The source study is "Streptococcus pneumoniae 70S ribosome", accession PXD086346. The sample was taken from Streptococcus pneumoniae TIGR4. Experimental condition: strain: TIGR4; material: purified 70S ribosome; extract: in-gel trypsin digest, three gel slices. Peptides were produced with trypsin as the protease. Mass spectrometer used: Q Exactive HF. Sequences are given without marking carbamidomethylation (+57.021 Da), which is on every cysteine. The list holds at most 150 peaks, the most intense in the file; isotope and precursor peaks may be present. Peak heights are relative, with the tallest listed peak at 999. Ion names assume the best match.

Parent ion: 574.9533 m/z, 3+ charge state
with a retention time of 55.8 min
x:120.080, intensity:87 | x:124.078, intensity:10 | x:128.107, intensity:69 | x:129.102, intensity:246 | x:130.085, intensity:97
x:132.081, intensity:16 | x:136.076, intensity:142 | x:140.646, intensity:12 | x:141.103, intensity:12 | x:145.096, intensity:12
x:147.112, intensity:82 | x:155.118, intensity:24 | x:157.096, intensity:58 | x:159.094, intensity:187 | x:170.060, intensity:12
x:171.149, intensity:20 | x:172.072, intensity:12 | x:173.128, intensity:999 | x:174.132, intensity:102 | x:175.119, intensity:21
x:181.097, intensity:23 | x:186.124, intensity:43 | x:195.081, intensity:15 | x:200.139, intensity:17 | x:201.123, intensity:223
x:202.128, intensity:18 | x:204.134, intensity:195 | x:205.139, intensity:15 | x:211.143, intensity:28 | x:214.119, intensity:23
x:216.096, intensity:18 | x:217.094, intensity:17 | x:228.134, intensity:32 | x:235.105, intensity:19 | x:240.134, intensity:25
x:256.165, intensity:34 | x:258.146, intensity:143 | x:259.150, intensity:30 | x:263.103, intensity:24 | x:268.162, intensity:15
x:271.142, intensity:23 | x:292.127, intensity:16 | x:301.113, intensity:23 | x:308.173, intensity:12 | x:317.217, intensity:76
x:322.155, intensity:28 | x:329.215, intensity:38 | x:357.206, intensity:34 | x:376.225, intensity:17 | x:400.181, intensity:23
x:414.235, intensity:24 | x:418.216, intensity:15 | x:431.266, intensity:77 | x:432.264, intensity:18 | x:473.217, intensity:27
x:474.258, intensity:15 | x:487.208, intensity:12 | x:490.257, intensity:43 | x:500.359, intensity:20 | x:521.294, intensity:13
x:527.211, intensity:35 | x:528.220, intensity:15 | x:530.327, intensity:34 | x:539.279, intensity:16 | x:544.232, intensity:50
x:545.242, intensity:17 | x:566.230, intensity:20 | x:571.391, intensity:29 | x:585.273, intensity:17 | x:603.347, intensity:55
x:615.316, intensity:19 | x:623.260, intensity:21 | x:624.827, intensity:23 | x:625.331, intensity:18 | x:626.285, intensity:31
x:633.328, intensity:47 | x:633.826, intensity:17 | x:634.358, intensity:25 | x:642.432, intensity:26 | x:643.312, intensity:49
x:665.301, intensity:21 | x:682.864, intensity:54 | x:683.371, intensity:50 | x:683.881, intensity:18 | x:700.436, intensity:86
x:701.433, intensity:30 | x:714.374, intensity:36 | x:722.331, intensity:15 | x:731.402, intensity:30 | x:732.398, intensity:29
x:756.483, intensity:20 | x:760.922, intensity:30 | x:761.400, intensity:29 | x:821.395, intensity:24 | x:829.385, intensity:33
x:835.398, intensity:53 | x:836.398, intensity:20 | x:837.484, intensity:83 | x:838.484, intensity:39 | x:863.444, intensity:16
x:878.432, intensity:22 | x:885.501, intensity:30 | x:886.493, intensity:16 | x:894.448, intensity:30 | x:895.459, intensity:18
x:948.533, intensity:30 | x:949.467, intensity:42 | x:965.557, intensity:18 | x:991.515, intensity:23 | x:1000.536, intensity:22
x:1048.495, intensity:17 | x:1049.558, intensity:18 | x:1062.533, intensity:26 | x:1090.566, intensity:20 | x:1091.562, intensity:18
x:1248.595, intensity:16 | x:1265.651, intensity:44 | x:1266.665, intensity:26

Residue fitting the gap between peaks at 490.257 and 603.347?
The two peaks differ by 113.090; this matches leucine or isoleucine (L/I), residue mass 113.084.

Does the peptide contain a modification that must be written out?
Negative.

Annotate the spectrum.
129.10 y1-H2O, 130.09 y1-NH3, 136.08 imm(Y), 147.11 y1, 159.09 imm(W), 258.15 y2-NH3, 259.15 y2-NH3 M+1, 301.11 internal DNA, 322.16 b6²⁺, 357.21 y6-H2O²⁺, 376.23 y3, 400.18 internal DNAV, 490.26 y4, 527.21 b5-NH3, 528.22 b5-NH3 M+1, 544.23 b5, 603.35 y5, 626.29 b6-NH3, 643.31 b6, 665.30 b11-H2O²⁺, 682.86 y11²⁺, 683.37 y11²⁺ M+1, 714.37 y6-NH3, 731.40 y6, 829.39 b7, 1062.53 y8-H2O

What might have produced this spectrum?
KDDNAVWYQINTQK
How sure: 0.99